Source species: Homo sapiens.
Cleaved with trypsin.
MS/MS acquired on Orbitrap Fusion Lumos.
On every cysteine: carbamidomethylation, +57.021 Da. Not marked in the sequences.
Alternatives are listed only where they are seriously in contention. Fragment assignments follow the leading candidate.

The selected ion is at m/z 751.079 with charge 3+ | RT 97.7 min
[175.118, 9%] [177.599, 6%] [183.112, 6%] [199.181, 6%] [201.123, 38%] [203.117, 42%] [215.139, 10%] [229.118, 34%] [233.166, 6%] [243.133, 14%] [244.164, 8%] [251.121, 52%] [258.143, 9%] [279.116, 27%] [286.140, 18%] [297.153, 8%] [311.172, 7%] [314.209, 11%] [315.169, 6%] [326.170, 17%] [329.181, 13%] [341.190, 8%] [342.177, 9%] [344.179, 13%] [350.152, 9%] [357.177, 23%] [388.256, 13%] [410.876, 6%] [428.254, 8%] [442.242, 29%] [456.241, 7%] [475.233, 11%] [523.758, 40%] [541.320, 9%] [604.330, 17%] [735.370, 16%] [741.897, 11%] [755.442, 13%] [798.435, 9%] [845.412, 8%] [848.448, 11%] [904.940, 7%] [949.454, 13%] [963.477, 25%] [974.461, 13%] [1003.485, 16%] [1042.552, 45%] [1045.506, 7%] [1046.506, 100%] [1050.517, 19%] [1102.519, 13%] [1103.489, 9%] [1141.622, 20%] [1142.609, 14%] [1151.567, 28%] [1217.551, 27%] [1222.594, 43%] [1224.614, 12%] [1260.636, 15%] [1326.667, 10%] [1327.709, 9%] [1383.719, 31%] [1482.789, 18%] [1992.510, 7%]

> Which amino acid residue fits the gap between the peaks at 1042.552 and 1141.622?
It works out to 99.070, which fits valine (V) (residue mass 99.068).

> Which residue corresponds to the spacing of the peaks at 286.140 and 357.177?
The peaks are 71.037 apart, matching alanine (A) with residue mass 71.037.

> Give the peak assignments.
a2 at 201.12; b2 at 229.12; a3 at 258.14; b3 at 286.14; int(SLL) at 314.21; int(ETL-H2O) at 326.17; a4 at 329.18; y3 at 341.19; int(VGGQ) at 342.18; int(ETL) at 344.18; b4 at 357.18; y4 at 442.24; b5 at 456.24; y15²⁺ at 741.90; y7 at 755.44; y16²⁺ at 798.44; y10 at 1042.55; y11 at 1141.62; y14 at 1383.72; y15 at 1482.79

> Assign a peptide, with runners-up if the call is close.
VEGAVSLLVGGQVGTETLVTHGK (99%)
Probable second peptide in the scan: FMATSDLMSELQK, charge 2, m/z 750.86; its peaks: b2 at 279.12; b3 at 350.15; y3 at 388.26; y5 at 604.33; y6 at 735.37; y7 at 848.45; y8 at 963.48; y9 at 1050.52; y10 at 1151.57; y11 at 1222.59